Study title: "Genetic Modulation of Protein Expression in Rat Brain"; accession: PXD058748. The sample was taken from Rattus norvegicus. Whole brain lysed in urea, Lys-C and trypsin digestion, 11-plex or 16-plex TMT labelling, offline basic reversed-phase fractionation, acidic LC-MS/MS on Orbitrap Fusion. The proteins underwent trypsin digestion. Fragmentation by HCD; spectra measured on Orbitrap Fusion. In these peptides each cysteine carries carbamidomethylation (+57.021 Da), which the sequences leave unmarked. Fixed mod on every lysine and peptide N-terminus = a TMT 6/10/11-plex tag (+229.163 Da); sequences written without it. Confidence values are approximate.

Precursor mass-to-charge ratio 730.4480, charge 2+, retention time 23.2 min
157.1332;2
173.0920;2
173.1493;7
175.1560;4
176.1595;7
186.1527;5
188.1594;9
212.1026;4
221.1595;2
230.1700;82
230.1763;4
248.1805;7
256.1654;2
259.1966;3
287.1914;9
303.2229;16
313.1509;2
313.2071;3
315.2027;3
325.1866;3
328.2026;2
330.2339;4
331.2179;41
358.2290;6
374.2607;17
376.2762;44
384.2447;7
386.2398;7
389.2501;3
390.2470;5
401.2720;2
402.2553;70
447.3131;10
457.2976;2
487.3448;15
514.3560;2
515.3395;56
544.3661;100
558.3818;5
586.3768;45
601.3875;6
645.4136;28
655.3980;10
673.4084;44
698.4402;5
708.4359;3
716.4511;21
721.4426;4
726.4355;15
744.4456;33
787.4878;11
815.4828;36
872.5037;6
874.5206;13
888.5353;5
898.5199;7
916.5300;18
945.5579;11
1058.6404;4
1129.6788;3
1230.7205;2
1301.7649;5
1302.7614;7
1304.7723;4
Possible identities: {"TALASAATPAK": 0.99}
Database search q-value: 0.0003; Measured neutral mass: 1458.881 Da; Order not shown by the fragments: none
Matched peaks:
157.1332;2 n/a
173.0920;2 int AT
173.1493;7 n/a
175.1560;4 n/a
176.1595;7 n/a
186.1527;5 n/a
188.1594;9 n/a
212.1026;4 n/a
221.1595;2 n/a
230.1700;82 intact tag
230.1763;4 n/a
248.1805;7 n/a
256.1654;2 int ALA
259.1966;3 n/a
287.1914;9 n/a
303.2229;16 a1
313.1509;2 n/a
313.2071;3 n/a
315.2027;3 n/a
325.1866;3 n/a
328.2026;2 n/a
330.2339;4 n/a
331.2179;41 b1
358.2290;6 n/a
374.2607;17 a2
376.2762;44 y1
384.2447;7 b2-H2O
386.2398;7 n/a
389.2501;3 n/a
390.2470;5 n/a
401.2720;2 n/a
402.2553;70 b2
447.3131;10 y2
457.2976;2 n/a
487.3448;15 a3
514.3560;2 n/a
515.3395;56 b3
544.3661;100 y3
558.3818;5 a4
586.3768;45 b4
601.3875;6 n/a
645.4136;28 y4
655.3980;10 b5-H2O
673.4084;44 b5
698.4402;5 y5-H2O
708.4359;3 n/a
716.4511;21 y5
721.4426;4 precursor-H2O++
726.4355;15 b6-H2O
744.4456;33 b6
787.4878;11 y6
815.4828;36 b7
872.5037;6 n/a
874.5206;13 y7
888.5353;5 a8
898.5199;7 b8-H2O
916.5300;18 b8
945.5579;11 y8
1058.6404;4 y9
1129.6788;3 y10
1230.7205;2 n/a
1301.7649;5 n/a
1302.7614;7 n/a
1304.7723;4 n/a